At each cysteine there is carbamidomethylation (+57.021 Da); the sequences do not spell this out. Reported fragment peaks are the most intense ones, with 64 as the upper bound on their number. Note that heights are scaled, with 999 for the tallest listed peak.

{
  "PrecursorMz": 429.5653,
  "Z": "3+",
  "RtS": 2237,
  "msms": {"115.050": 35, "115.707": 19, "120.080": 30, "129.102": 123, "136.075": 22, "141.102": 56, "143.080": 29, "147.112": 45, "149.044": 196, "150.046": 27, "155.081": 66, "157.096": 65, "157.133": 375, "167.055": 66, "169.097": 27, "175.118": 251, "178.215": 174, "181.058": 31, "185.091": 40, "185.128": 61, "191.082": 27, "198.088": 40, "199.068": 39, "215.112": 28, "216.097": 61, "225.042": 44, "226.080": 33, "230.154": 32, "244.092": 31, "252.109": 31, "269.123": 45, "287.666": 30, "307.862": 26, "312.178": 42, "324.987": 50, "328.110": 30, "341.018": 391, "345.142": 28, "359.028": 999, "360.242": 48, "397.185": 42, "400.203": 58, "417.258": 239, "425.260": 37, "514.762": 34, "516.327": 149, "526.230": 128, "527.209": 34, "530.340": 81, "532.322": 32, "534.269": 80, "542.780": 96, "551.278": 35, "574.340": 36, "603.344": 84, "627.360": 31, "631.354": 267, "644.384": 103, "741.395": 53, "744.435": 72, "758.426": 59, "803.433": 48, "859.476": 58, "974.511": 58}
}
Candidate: AIQDTNNLK[+114.0429]R (prob. 0.99)
Formula: C52H91N19O19
Theoretical neutral mass: 1285.6739 Da
Share of listed intensity explained: 26%
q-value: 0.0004
Protein match: Protein Njmu-R1 (C17orf75, Q9HAS0)
Protein's organism: Homo sapiens
Measured neutral mass: 1285.674 Da
Stretches of unproven order: A1-I2
Assigned peaks: a2 (157.133) | y1 (175.118) | b2 (185.128) | internal QDT (345.142) | y2 (417.258) | y3 (530.340) | y8-H2O++ (542.780) | y4-NH3 (627.360) | y4 (644.384) | y5-NH3 (741.395) | y5 (758.426) | y6 (859.476) | y7 (974.511)

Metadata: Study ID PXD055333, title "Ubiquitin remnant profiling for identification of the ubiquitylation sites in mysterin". The sample is from Homo sapiens. Conditions of this sample: strain: HEK293T; material: cells; genotype: mysterin RING finger mutant (H4014N) overexpression; extract: K-ε-GG ubiquitin remnant peptide enrichment. Protein digestion was performed with trypsin. Spectra from Orbitrap Fusion Lumos, fragmentation method HCD.